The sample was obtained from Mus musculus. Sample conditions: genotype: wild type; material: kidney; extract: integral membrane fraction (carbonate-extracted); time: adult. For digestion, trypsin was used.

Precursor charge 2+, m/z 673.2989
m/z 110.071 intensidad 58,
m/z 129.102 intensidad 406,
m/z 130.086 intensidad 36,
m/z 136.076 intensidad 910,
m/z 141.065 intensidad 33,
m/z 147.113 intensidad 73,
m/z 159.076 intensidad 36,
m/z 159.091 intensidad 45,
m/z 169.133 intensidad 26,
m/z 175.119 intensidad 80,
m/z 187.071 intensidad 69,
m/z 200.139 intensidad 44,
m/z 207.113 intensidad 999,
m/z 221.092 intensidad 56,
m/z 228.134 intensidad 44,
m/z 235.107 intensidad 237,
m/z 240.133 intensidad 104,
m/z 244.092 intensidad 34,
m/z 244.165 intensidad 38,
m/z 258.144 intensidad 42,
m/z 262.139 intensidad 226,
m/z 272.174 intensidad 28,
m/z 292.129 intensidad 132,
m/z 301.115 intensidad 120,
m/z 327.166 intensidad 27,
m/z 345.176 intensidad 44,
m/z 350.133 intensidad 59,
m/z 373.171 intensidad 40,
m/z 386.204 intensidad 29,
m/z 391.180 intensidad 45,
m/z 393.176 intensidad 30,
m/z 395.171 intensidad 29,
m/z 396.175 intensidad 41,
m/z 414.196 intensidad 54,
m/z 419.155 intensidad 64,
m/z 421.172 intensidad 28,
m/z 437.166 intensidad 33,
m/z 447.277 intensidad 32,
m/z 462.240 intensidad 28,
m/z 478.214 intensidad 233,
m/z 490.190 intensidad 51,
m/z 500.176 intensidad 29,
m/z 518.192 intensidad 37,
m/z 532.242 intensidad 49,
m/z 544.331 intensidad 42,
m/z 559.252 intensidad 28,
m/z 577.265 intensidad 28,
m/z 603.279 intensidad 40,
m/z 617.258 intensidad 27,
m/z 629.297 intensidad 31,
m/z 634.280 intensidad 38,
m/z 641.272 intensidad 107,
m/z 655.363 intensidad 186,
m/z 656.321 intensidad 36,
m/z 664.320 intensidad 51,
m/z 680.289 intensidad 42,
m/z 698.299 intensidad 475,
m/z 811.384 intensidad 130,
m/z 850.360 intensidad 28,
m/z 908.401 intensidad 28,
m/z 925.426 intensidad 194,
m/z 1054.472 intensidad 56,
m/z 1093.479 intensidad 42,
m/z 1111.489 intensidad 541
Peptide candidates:
- AYGENIGYSEKD [99%]
PTMs: none
Elemental formula: C58H84N14O23
Calculated monoisotopic mass: 1344.5834 Da
Error: -0.1 ppm
Explained intensity: 76%
Backbone bonds with an ion: 9 of 11
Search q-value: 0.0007
Source protein: Sodium/potassium-transporting ATPase subunit beta-1 (Atp1b1, P14094)
Position in protein: 279-290
Taxon: Mus musculus
Assigned peaks:
| m/z | ion |
|---|---|
| 207.113 | a2 |
| 136.076 | imm(Y) |
| 1111.489 | y10 |
| 698.299 | y6 |
| 235.107 | b2 |
| 478.214 | y4 |
| 262.139 | y2 |
| 925.426 | y8 |
| 292.129 | b3 |
| 811.384 | y7 |
| 301.115 | internal GEN |
| 641.272 | y5 |
| 240.133 | internal EK-H2O |
| 187.071 | internal GE |
| 350.133 | internal YGE |
| 221.092 | internal YG |
| 1054.472 | y9 |
| 414.196 | internal GENI |
| 391.180 | y3 |
| 345.176 | internal SEK |
| 200.139 | internal NI-CO |
| 228.134 | internal NI |
| 1093.479 | y10-H2O |
| 680.289 | y6-H2O |
| 258.144 | internal EK |
| 373.171 | y3-H2O |
| 518.192 | b5-NH3 |
| 159.076 | internal GE-CO |
| 244.092 | internal EN |
| 437.166 | internal GYSE |
| 393.176 | a4 |
| 421.172 | b4 |
| 908.401 | y8-NH3 |
| 327.166 | internal SEK-H2O |